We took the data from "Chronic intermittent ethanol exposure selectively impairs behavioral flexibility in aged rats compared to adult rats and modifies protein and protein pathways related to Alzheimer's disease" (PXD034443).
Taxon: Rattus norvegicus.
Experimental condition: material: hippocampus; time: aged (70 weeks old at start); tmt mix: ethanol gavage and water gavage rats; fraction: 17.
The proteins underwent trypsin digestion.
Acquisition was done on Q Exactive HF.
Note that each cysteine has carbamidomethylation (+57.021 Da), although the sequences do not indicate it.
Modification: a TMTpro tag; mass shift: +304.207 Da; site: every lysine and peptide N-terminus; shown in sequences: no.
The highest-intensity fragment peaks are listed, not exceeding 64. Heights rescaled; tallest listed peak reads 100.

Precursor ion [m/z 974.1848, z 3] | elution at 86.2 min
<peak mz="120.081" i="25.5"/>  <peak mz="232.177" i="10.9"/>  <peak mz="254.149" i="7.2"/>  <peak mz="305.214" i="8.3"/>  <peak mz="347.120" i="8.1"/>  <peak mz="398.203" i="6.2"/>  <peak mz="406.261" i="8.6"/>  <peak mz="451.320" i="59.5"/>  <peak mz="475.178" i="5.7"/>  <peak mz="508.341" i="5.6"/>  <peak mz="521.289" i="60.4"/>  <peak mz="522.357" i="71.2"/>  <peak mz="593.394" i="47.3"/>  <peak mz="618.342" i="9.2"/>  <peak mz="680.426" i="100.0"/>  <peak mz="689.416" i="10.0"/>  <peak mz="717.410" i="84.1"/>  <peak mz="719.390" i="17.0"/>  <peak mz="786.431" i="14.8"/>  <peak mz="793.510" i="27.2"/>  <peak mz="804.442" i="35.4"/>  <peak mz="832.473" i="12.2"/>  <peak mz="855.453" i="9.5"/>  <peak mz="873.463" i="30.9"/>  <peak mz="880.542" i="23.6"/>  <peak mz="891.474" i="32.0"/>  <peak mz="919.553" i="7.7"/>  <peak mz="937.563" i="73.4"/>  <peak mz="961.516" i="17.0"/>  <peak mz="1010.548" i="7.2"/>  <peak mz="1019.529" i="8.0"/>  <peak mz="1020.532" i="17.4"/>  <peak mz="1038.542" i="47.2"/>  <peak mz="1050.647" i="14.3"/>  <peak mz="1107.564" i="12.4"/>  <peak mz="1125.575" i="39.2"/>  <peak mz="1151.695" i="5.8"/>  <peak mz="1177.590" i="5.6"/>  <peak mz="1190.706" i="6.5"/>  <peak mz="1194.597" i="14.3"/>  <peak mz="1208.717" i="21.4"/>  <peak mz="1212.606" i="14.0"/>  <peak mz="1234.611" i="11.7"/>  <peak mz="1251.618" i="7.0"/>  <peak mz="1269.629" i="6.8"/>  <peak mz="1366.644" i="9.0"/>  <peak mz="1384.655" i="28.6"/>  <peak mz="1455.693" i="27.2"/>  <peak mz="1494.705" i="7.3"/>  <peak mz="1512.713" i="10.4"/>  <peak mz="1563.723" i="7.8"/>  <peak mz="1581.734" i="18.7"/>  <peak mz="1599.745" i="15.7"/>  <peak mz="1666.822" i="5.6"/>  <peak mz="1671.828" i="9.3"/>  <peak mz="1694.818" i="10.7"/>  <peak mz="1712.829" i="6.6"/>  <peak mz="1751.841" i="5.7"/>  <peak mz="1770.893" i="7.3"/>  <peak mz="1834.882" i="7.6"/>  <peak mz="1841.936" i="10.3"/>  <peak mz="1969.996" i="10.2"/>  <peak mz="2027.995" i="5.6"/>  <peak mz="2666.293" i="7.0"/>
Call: TDPVSSFSSGDAGSLGTLGSLSAAK
ID confidence: 99%
Mods: only the fixed ones
Chemical formula: C113[13C]14H208N28[15N]4O45
Protein: G protein-regulated inducer of neurite outgrowth 1 (Gprin1, A0A8I6AJM0)
Matched peaks: 451.320 = y1; 522.357 = y2; 593.394 = y3; 680.426 = y4; 793.510 = y5; 880.542 = y6; 937.563 = y7; 1050.647 = y8; 1151.695 = y9; 1208.717 = y10; 406.261 = b1; 521.289 = b2; 618.342 = b3; 717.410 = b4; 804.442 = b5; 891.474 = b6; 1038.542 = b7; 1125.575 = b8; 1212.606 = b9; 1269.629 = b10; 1384.655 = b11; 1455.693 = b12; 1512.713 = b13; 1599.745 = b14; 1712.829 = b15; 919.553 = y7-H2O; 1190.706 = y10-H2O; 786.431 = b5-H2O; 873.463 = b6-H2O; 1020.532 = b7-H2O; 1107.564 = b8-H2O; 1194.597 = b9-H2O; 1251.618 = b10-H2O; 1366.644 = b11-H2O; 1494.705 = b13-H2O; 1581.734 = b14-H2O; 1694.818 = b15-H2O; 1751.841 = b16-H2O; 689.416 = a4; 1010.548 = a7; 347.120 = int. SSGD; 120.081 = imm F; 305.214 = tag ion